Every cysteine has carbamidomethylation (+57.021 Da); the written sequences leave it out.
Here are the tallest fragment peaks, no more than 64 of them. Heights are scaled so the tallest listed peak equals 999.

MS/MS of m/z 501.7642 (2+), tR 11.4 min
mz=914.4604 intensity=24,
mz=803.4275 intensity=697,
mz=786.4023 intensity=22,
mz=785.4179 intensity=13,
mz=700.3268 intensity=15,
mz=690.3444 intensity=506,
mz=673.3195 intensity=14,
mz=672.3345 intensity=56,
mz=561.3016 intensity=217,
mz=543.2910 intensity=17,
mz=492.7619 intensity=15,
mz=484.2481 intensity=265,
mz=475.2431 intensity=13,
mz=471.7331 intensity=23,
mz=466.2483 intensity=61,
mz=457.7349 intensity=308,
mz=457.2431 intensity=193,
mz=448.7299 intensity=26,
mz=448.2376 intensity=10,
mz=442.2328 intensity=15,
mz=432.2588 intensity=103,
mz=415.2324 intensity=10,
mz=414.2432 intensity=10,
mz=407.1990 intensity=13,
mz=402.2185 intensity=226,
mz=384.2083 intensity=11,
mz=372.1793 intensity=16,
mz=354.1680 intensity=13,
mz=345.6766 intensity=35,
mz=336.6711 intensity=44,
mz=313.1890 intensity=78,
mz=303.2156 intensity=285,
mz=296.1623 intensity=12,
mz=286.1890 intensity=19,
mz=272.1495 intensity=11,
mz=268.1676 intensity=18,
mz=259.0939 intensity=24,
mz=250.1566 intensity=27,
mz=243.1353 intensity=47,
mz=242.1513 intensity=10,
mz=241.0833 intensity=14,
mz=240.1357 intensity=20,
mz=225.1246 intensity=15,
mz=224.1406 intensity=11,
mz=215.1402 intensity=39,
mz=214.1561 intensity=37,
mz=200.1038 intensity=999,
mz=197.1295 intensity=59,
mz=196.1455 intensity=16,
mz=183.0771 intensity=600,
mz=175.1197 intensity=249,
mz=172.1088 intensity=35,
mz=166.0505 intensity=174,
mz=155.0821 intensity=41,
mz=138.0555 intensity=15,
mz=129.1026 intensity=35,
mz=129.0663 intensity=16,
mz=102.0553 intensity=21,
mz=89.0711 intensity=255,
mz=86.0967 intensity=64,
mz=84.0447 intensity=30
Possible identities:
  AQIEEEKR (confident)
Mods: none
Protein: Triose phosphate/phosphate translocator, chloroplastic (P21727)
Protein positions: 390-397
Measured neutral mass: 1001.514 Da
Fragment annotation:
mz,ion
175.1197,y1
303.2156,y2
432.2588,y3
561.3016,y4
690.3444,y5
345.6766,y5²⁺
803.4275,y6
402.2185,y6²⁺
466.2483,y7²⁺
200.1038,b2
313.1890,b3
442.2328,b4
286.1890,y2-NH3
415.2324,y3-NH3
543.2910,y4-H2O
272.1495,y4-H2O²⁺
672.3345,y5-H2O
673.3195,y5-NH3
336.6711,y5-H2O²⁺
785.4179,y6-H2O
786.4023,y6-NH3
914.4604,y7-NH3
457.2431,y7-H2O²⁺
457.7349,y7-NH3²⁺
183.0771,b2-NH3
296.1623,b3-NH3
172.1088,a2
492.7619,precursor-H2O²⁺
214.1561,int. QI-CO
215.1402,int. IE-CO
225.1246,int. IE-H2O
241.0833,int. EE-H2O
242.1513,int. QI
243.1353,int. IE
259.0939,int. EE
354.1680,int. IEE-H2O
372.1793,int. IEE
84.0447,E-H2O immonium
86.0967,L/I immonium
102.0553,E immonium

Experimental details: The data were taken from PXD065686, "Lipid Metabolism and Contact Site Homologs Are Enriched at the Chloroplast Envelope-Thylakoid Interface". Taxon: Lathyrus oleraceus. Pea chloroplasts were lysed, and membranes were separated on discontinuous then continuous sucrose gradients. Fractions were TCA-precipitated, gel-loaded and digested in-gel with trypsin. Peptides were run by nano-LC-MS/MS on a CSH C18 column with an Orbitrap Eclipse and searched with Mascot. Conditions of this sample: material: chloroplast membrane fraction; extract: sucrose gradient membrane fraction, in-gel tryptic digest. Peptides were generated by digestion with trypsin. These spectra were measured on Orbitrap Eclipse.